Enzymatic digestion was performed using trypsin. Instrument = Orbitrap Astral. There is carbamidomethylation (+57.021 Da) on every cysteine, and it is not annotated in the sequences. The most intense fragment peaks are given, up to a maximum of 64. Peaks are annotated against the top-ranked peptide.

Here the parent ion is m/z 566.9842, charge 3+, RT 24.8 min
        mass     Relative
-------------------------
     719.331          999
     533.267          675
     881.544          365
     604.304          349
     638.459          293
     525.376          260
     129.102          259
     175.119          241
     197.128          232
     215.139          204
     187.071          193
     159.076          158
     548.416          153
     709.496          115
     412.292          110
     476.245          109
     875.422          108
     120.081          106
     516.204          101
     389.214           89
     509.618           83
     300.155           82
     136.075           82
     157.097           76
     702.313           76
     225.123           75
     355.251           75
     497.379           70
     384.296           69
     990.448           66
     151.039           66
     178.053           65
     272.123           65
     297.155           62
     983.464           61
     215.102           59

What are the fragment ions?
129.102: internal GV-CO
157.097: internal GV
159.076: internal AD-CO
175.119: y1
187.071: internal AD
215.102: internal VD
272.123: internal DGV
300.155: internal LAD
355.251: b7^2
384.296: a4
389.214: y3
412.292: b4
476.245: y4
497.379: a5
525.376: b5
533.267: y5
604.304: y6
638.459: b6
709.496: b7
719.331: y7
875.422: y9
881.544: b9
990.448: y10

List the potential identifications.
1. KIAVLLADGVDAGSVDR | 99%

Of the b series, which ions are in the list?
b4, b5, b6, b7 and b9.

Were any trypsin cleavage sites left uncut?
1, C-terminal to K1.

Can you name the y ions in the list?
y1, y3, y4, y5, y6, y7, y9 and y10.

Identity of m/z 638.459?
The ion at m/z 638.459 is b6, corresponding to the first 6 residues (KIAVLL), charge 1+.